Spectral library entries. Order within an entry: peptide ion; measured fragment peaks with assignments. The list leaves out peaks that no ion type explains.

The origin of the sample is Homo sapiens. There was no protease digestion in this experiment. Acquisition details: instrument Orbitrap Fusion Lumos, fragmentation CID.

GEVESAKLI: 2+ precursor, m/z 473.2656
187.071, 14 [b2] | 201.123, 6 [internal EV-CO] | 217.082, 8 [internal ES] | 229.118, 9 [internal EV] | 245.186, 26 [y2] |
286.139, 15 [b3] | 371.229, 12 [y7-H2O(2+)] | 373.280, 14 [y3] | 380.234, 31 [y7(2+)] | 407.718, 8 [b8(2+)] |
415.182, 17 [b4] | 444.318, 14 [y4] | 531.350, 44 [y5] | 555.241, 6 [b6-H2O] | 573.251, 25 [b6] |
642.384, 6 [y6-H2O] | 660.393, 48 [y6] | 701.347, 34 [b7] | 759.461, 32 [y7] | 814.431, 100 [b8]
How sure: 0.99

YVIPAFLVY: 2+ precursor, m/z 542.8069
182.081, 24 [y1] | 213.160, 13 [internal VI] | 235.144, 6 [a2] | 263.139, 16 [b2] | 281.150, 10 [y2] |
376.223, 31 [b3] | 394.233, 51 [y3] | 691.382, 100 [b6] | 709.392, 65 [y6] | 804.466, 26 [b7] |
903.534, 93 [b8]
How sure: 0.99

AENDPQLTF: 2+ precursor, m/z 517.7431
166.086, 32 [y1] | 267.133, 46 [y2] | 380.218, 42 [y3] | 430.156, 81 [b4] | 605.328, 86 [y5] |
655.267, 64 [b6] | 768.352, 86 [b7] | 869.399, 100 [b8]
How sure: 0.98

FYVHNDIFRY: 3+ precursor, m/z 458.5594
136.076, 4 [immonium Y] | 237.135, 4 [internal VH] | 283.144, 35 [a2] | 311.139, 11 [b2] | 338.182, 2 [y2] |
388.672, 8 [b6(2+)] | 445.214, 1 [b7(2+)] | 466.204, 3 [internal VHND] | 482.736, 9 [y7(2+)] | 485.251, 41 [y3] |
523.265, 3 [y8-H2O(2+)] | 523.758, 4 [y8-NH3(2+)] | 532.270, 100 [y8(2+)] | 547.266, 2 [b4] | 598.335, 6 [y4] |
605.290, 2 [y9-NH3(2+)] | 613.801, 28 [y9(2+)] | 713.362, 2 [y5] | 776.337, 6 [b6] | 827.406, 7 [y6]
How sure: 0.99